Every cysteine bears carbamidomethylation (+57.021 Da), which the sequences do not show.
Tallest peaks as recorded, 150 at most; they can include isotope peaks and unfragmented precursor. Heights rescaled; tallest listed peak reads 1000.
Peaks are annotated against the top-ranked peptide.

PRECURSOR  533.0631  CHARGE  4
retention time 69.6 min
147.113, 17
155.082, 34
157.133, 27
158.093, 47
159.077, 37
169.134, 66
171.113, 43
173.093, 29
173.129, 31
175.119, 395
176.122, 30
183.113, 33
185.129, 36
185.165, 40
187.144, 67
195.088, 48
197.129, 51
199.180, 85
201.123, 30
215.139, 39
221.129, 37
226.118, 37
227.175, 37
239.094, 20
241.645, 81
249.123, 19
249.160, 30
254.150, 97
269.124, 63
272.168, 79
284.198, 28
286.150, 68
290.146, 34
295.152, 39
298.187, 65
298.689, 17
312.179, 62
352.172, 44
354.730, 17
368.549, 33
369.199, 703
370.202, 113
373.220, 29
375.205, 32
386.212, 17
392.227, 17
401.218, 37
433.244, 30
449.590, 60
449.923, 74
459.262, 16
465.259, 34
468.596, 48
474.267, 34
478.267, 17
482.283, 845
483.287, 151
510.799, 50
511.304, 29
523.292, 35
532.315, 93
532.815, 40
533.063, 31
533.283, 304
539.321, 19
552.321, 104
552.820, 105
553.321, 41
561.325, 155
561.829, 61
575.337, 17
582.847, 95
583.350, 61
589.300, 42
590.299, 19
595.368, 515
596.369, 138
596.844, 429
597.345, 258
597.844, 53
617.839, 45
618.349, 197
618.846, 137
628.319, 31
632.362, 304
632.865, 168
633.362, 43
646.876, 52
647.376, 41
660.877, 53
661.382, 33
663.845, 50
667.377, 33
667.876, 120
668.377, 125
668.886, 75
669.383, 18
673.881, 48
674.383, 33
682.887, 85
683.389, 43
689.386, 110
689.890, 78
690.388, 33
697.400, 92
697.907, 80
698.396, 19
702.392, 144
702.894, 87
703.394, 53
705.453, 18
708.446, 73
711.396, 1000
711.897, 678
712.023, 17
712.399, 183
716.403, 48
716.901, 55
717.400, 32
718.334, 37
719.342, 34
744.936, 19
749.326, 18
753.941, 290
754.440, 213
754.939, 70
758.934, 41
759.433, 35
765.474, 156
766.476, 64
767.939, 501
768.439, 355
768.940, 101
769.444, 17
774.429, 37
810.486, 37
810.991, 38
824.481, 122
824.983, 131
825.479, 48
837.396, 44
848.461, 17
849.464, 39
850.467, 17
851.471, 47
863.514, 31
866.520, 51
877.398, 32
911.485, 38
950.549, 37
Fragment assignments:
  711.40 b14++
  482.28 y4
  369.20 y3
  711.90 b14++ 13C
  595.37 y5
  767.94 b15++
  596.84 b11++
  175.12 y1
  768.44 b15++ 13C
  632.36 b12++
  597.35 b11++ 13C
  712.40 b14++ 13C2
  632.87 b12++ 13C
  765.47 y7
  561.33 b10++
  483.29 y4 13C
  702.39 b14-H2O++
  596.37 y5 13C
  824.98 b16++ 13C
  824.48 b16++
  370.20 y3 13C
  552.82 b10-H2O++ 13C
  552.32 b10-H2O++
  768.94 b15++ 13C2
  702.89 b14-H2O++ 13C
  682.89 b13++
  199.18 int(LL-CO)
  241.65 y4++
  708.45 y6
  286.15 b2
  187.14 int(LT-CO)
  298.19 y5++
  766.48 y7 13C
  269.12 b2-NH3
  312.18 y2
  561.83 b10++ 13C
  597.84 b11++ 13C2
  703.39 b14-H2O++ 13C2
  197.13 int(LT-H2O)
  866.52 y8
  510.80 b9++
  673.88 b13-H2O++
  825.48 b16++ 13C2
  195.09 int(GH)
  158.09 y1-NH3
  352.17 y3-NH3
  683.39 b13++ 13C
  171.11 int(AV)
  633.36 b12++ 13C2
  758.93 b15-H2O++
  553.32 b10-H2O++ 13C2
  295.15 y2-NH3
  215.14 int(LT)
  159.08 int(TG)
  227.18 int(LL)
  759.43 b15-H2O++ 13C
  155.08 int(TA-H2O)
  465.26 y4-NH3
  674.38 b13-H2O++ 13C
  533.06 prec++++
  176.12 y1 13C
  511.30 b9++ 13C
  173.09 int(TA)
  284.20 int(AVL)
  769.44 b15++ 13C3
  354.73 y6++
  298.69 y5++ 13C
Peptide matches:
* ERPTRPAVLTAATGLLLGHR | 99%
Molecular formula: C93H161N31O26; Theoretical neutral mass: 2128.2229 Da; Precursor error: +0.2 ppm; Intensity explained: 69%; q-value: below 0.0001; Taxon: Myxococcus xanthus; Observed mass: 2128.223 Da; Stretches of unproven order: E1-R2, P3-L9

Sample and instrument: The sample was prepared from Myxococcus xanthus DK 1622. Sample details: strain: DK1622 derivative. The protease used was trypsin. MS used: Q Exactive.